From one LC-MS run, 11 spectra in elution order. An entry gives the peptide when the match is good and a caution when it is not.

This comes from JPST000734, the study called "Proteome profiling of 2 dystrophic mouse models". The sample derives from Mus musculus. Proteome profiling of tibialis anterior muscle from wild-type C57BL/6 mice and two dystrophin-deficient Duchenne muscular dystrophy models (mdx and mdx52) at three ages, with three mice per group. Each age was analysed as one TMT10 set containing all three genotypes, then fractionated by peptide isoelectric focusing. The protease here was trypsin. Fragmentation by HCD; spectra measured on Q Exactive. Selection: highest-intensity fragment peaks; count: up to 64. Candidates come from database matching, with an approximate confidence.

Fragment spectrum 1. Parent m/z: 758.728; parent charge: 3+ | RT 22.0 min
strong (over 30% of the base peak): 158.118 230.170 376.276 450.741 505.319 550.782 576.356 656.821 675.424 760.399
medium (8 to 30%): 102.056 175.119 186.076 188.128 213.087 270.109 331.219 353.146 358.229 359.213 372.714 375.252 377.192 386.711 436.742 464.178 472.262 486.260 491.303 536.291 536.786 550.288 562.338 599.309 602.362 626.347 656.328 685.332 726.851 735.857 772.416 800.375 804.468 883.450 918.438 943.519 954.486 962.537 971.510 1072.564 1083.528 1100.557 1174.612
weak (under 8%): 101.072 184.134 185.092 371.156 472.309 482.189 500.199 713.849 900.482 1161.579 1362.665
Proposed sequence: unknown

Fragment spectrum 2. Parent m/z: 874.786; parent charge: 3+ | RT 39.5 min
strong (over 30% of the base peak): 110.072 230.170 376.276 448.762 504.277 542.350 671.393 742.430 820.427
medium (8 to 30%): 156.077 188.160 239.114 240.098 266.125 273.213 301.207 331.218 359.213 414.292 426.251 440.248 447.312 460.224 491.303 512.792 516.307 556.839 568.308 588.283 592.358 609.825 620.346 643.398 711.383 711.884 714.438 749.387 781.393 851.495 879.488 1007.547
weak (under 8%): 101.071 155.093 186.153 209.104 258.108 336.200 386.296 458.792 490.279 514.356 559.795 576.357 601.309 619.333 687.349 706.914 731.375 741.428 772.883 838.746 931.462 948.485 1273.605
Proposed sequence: (+229.16)-ALQEAHQQTLD(-18.01)DLQAEEDK(+229.16)
Confidence: 35%
Close rivals: (+229.16)-ALQEAHQQTLDD(-18.01)LQAEEDK(+229.16), probability 35%; (+229.16)-ALQEAHQQT(-18.01)LDDLQAEEDK(+229.16), probability 20%
The fragments leave the site open.
What each peak is for the leading candidate: immonium Q (101.07); immonium H (110.07); internal AH (209.10); cleaved tag (230.17); internal QE-H2O (240.10); internal QE (258.11); internal HQ (266.13); a1 (273.21); b1 (301.21); y1 (376.28); a2 (386.30); b2 (414.29); b6^2+ (440.25); y2 (491.30); b7^2+ (504.28); a3 (514.36); b3 (542.35); b8-NH3^2+ (559.80); b8^2+ (568.31); b9-H2O^2+ (609.83); y3 (620.35); a4 (643.40); b4 (671.39); a5 (714.44); y4-H2O (731.38); b5 (742.43); y4 (749.39); b12-NH3^2+ (772.88); b12^2+ (781.39); y5 (820.43); a6 (851.50); b6 (879.49); y6-NH3 (931.46); y6 (948.49); b7 (1007.55); y9 (1273.61)

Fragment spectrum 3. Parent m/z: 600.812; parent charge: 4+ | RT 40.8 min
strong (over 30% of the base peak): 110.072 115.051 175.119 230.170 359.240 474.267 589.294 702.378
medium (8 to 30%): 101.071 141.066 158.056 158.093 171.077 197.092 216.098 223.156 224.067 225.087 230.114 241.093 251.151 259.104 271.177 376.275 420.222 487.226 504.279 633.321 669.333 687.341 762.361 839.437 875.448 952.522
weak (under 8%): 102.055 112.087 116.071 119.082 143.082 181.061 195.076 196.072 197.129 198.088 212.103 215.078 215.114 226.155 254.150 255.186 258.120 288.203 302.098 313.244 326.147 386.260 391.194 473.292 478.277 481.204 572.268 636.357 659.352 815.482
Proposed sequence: (+229.16)-N(+0.98)TQGMLK(+100.02)DTQLHLDDALR selected as M+1
Confidence: 35%
Close rivals: (+229.16)-NTQ(+0.98)GMLK(+100.02)DTQLHLDDALR selected as M+1, probability 5%
What each peak is for the leading candidate: immonium Q (101.07); immonium H (110.07); immonium R-NH3 (112.09); y1-NH3 (158.09); y1 (175.12); internal TQ-H2O (212.10); internal LH-CO (223.16); internal TQ (230.11); cleaved tag (230.17); internal LH (251.15); y2-NH3 (271.18); y2 (288.20); internal DDA (302.10); y3 (359.24); y7^2+ (420.22); y4 (474.27); internal HLDD (481.20); y5-NH3 (572.27); y5 (589.29); y6 (702.38); b5 (762.36); y7 (839.44); b6 (875.45); y8 (952.52)

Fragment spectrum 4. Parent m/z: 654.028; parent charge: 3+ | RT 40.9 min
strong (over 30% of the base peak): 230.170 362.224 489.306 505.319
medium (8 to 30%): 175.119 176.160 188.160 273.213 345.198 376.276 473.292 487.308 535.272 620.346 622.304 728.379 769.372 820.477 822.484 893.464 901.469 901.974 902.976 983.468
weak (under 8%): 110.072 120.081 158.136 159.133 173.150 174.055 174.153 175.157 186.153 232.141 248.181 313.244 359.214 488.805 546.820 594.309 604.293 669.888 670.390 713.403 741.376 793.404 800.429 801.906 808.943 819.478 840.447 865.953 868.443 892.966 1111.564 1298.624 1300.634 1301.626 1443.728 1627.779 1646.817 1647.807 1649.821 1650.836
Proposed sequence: (+229.16)-DW(+3.99)SFVDK(+229.16)DEK(+229.16)
Confidence: 90%
What each peak is: immonium F (120.08); cleaved tag (230.17); b1 (345.20); y1 (376.28); internal DK(+229.16) (473.29); y2-H2O (487.31); y4^2+ (489.31); y2 (505.32); b2 (535.27); y5^2+ (546.82); a3 (594.31); b3-H2O (604.29); y3 (620.35); b3 (622.30); y7^2+ (669.89); y7^2+ M+1 (670.39); y8^2+ (713.40); b8^2+ (728.38); a4 (741.38); b4 (769.37); a5 (840.45); b5 (868.44); b6 (983.47)

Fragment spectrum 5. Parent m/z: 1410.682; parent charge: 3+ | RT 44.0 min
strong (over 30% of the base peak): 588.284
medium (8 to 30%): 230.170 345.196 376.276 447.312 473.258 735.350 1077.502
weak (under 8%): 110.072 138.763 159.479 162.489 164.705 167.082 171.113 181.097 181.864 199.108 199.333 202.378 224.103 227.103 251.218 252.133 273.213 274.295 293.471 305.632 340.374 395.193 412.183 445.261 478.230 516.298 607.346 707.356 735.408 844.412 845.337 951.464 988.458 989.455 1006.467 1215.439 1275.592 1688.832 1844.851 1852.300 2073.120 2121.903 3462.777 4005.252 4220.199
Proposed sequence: (+229.16)-DQDFPSSAPTLQLGP(+15.99)GSPTQSHPPEAMATSSEGAC(+57.02)AK(+229.16) selected as M+1
Confidence: 70%
Close rivals: (+229.16)-DQDFPSSAPTLQLGPGSPTQSHPPEAM(+15.99)ATSSEGAC(+57.02)AK(+229.16) selected as M+1, probability 10%
The fragments leave the site open.
What each peak is for the leading candidate: immonium H (110.07); internal LG (171.11); internal PT-H2O (181.10); internal PT (199.11); internal PE (227.10); cleaved tag (230.17); b1 (345.20); y1 (376.28); internal PPEA (395.19); a2 (445.26); y2 (447.31); b2 (473.26); b3 (588.28); y3 (607.35); a4 (707.36); b4 (735.35); y5 (735.41); y7 (951.46); b7-H2O (988.46); b7-NH3 (989.46); b7 (1006.47); b8 (1077.50); b10 (1275.59)

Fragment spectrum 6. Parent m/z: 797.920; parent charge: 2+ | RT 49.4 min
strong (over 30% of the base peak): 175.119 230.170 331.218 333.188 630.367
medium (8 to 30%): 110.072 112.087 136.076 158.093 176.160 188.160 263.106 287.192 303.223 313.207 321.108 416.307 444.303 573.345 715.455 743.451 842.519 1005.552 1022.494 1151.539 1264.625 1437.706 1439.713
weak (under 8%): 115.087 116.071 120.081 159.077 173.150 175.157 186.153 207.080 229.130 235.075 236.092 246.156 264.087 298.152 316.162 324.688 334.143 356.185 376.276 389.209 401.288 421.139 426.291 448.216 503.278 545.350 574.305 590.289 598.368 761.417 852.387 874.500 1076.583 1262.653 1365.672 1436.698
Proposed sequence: (+229.16)-TIEGIVM(+31.99)AADSAR
Confidence: 90%
What each peak is: immonium R-NH3 (112.09); y1-NH3 (158.09); internal SA (159.08); y1 (175.12); internal M(+31.99)A-CO (207.08); y2-NH3 (229.13); cleaved tag (230.17); internal M(+31.99)A (235.08); y2 (246.16); internal VM(+31.99) (263.11); a1 (303.22); y3-NH3 (316.16); b1 (331.22); y3 (333.19); internal VM(+31.99)A (334.14); a2 (416.31); internal M(+31.99)AAD (421.14); b2-H2O (426.29); b2 (444.30); y4 (448.22); a3 (545.35); b3 (573.35); y6 (590.29); b4 (630.37); a5 (715.46); b5 (743.45); b6 (842.52); y8 (852.39); b7 (1005.55); y10 (1022.49); b8 (1076.58); y11 (1151.54); b10 (1262.65); y12 (1264.63)

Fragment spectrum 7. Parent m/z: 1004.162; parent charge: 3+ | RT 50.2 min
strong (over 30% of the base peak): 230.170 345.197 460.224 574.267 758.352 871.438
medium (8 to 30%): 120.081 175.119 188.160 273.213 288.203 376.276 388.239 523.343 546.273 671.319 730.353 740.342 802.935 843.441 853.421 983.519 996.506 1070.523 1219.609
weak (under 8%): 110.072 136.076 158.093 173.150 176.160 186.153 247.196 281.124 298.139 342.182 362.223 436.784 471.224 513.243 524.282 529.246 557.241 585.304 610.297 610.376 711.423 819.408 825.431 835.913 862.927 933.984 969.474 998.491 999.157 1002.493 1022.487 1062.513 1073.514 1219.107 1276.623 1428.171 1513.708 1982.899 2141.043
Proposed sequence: (+229.16)-DDNPSLPPFERPE(+14.02)AEAMC(+57.02)TSFK(+229.16)
Confidence: 40%
Close rivals: (+229.16)-DDNPSLPPFERPEAE(+14.02)AMC(+57.02)TSFK(+229.16), probability 35%; (+229.16)-DDNPSLPPFE(+14.02)RPEAEAMC(+57.02)TSFK(+229.16), probability 10%
The fragments leave the site open.
What each peak is for the leading candidate: immonium F (120.08); cleaved tag (230.17); internal PPF (342.18); b1 (345.20); y1 (376.28); b2 (460.22); internal PPFE (471.22); y2 (523.34); a3 (546.27); b3-NH3 (557.24); b3 (574.27); y3 (610.38); b4 (671.32); y4 (711.42); a5 (730.35); b5-H2O (740.34); b5 (758.35); a6 (843.44); b6-H2O (853.42); b6 (871.44); b15^2+ (969.47); precursor-NH3^3+ (998.49); y6 (1002.49); b17^2+ (1070.52); y19^2+ (1219.11); y19^2+ M+1 (1219.61)

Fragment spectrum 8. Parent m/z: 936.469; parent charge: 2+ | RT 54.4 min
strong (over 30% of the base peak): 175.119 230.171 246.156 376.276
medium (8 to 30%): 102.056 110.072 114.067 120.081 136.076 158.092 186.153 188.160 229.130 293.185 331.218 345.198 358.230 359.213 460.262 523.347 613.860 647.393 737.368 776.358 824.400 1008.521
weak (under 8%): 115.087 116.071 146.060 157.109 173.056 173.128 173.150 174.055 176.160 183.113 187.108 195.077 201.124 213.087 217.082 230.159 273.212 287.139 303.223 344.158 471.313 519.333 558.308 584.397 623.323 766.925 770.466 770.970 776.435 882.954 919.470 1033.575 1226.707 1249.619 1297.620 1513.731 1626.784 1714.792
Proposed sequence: (+229.16)-ETYNSLAAW(+31.99)LTDAR
Confidence: 90%
What each peak is: immonium E (102.06); immonium Y (136.08); y1-H2O (157.11); y1-NH3 (158.09); internal SL-CO (173.13); y1 (175.12); internal SL-H2O (183.11); internal SL (201.12); internal TD (217.08); y2-NH3 (229.13); cleaved tag (230.17); y2 (246.16); a1 (331.22); y3-NH3 (344.16); b1 (359.21); b2 (460.26); b3 (623.32); b4 (737.37); y6-NH3 (776.36); b5 (824.40); b6-H2O (919.47); b7 (1008.52); y11 (1249.62); b9 (1297.62); y13 (1513.73); b12 (1626.78)

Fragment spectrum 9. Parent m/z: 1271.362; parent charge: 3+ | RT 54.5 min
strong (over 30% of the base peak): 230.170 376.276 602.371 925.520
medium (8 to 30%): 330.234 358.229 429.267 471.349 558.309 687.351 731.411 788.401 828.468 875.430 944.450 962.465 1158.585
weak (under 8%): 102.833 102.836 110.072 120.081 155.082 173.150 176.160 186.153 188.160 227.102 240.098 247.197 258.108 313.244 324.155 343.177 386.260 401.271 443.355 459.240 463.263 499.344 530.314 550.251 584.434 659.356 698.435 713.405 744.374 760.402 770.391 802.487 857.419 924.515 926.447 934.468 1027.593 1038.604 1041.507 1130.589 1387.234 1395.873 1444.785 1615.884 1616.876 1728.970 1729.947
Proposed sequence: (+229.16)-QAEETSSPVPGSFLSGEQELIK(+229.16)LPPEPEK(+229.16) selected as M+1
Confidence: 99%
What each peak is: immonium F (120.08); internal PG (155.08); internal PE (227.10); cleaved tag (230.17); internal EQ-H2O (240.10); internal EQ (258.11); internal PPE (324.16); a1 (330.23); b1 (358.23); y1 (376.28); a2 (401.27); b2 (429.27); internal IK(+229.16)-CO (443.36); y6^2+ (463.26); internal IK(+229.16) (471.35); a3 (530.31); internal PPEPE (550.25); b3 (558.31); internal LIK(+229.16) (584.43); y3 (602.37); a4 (659.36); b4 (687.35); y8^2+ (698.44); y4-H2O (713.41); y4 (731.41); a5 (760.40); b5-H2O (770.39); b5 (788.40); y5 (828.47); b6-H2O (857.42); b6 (875.43); y6 (925.52); a7 (934.47); b7-H2O (944.45); b7 (962.47); y7 (1038.60); b8-H2O (1041.51); a9 (1130.59); b9 (1158.59); b22^2+ (1387.23); y8 (1395.87)

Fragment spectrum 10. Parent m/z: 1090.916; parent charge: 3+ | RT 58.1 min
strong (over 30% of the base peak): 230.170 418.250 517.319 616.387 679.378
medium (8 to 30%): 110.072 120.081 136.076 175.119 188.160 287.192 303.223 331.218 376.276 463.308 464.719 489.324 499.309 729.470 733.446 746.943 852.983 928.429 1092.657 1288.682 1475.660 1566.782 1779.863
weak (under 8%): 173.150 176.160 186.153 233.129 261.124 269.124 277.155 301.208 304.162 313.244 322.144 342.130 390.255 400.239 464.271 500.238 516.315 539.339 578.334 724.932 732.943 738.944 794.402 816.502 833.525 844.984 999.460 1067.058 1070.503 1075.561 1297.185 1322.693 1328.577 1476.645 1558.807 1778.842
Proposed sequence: unknown

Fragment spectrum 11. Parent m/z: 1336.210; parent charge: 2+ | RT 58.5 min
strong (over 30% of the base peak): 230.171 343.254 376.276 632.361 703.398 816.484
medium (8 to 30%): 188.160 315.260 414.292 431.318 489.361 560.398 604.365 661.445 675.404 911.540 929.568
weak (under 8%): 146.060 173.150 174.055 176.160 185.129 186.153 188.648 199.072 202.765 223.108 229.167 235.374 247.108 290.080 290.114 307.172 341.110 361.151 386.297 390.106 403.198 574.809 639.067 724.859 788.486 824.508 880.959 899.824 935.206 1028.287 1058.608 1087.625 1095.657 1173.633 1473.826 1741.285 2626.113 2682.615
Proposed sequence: (+229.16)-LAW(+31.99)ALIEDNC(+57.02)EALSYTAIK(+229.16)
Confidence: 90%
What each peak is: internal AL (185.13); cleaved tag (230.17); internal C(+57.02)E (290.08); internal AW(+31.99) (290.11); a1 (315.26); b1 (343.25); internal AW(+31.99)A (361.15); y1 (376.28); a2 (386.30); internal DNC(+57.02) (390.11); internal W(+31.99)AL (403.20); b2 (414.29); y2 (489.36); y3 (560.40); a3 (604.37); b3 (632.36); y4 (661.45); a4 (675.40); b4 (703.40); a5 (788.49); b5 (816.48); y5 (824.51); y6 (911.54); b6 (929.57); b7 (1058.61); y8 (1095.66); b8 (1173.63)